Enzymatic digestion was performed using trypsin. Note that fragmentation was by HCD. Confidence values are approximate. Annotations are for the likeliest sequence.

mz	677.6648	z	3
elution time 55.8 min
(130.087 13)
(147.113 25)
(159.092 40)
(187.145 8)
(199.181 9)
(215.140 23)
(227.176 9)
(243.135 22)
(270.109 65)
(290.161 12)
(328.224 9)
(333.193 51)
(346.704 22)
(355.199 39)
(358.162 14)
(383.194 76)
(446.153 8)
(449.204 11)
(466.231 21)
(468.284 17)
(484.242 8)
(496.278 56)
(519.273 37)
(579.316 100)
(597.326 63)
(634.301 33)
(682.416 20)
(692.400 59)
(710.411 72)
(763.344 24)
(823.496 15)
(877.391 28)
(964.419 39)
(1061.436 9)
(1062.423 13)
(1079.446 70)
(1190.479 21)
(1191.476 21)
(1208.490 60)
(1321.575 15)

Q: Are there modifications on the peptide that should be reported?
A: No, none.

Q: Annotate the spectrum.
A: y1 +K (147.113) | y2 +W (333.193) | y3 +W (519.273) | y4 +D (634.301) | y5 +E (763.344) | y6 +N (877.391) | y7 +S (964.419) | y8 +D (1079.446) | y9 +E (1208.490) | y10 +L (1321.575) | b3 +PGD (270.109) | b4 +I (383.194) | b5 +I (496.278) | b6 +T (597.326) | b7 +L (710.411) | b8 +L (823.496) | y1-NH3 (130.087) | y8-H2O (1061.436) | y8-NH3 (1062.423) | y9-H2O (1190.479) | b6-H2O (579.316) | b7-H2O (692.400) | a4 (355.199) | a5 (468.284) | a7 (682.416) | int IT-CO (187.145) | int II-CO (199.181) | int IT (215.140) | int II (227.176) | int LE (243.135) | int IIT (328.224) | int LED (358.162) | int EDSN (446.153) | imm(W) (159.092) | y9-H2O isotope (1191.476)

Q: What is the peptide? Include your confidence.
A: PGDIITLLEDSNEDWWK
Confidence: confident, 99%

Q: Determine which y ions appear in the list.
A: y1, y2, y3, y4, y5, y6, y7, y8, y9 and y10.

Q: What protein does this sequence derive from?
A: SH3 and cysteine-rich domain-containing protein (STAC, Q99469), residues 308 to 324.

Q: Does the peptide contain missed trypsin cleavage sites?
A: The peptide contains none.

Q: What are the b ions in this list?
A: b3, b4, b5, b6, b7 and b8.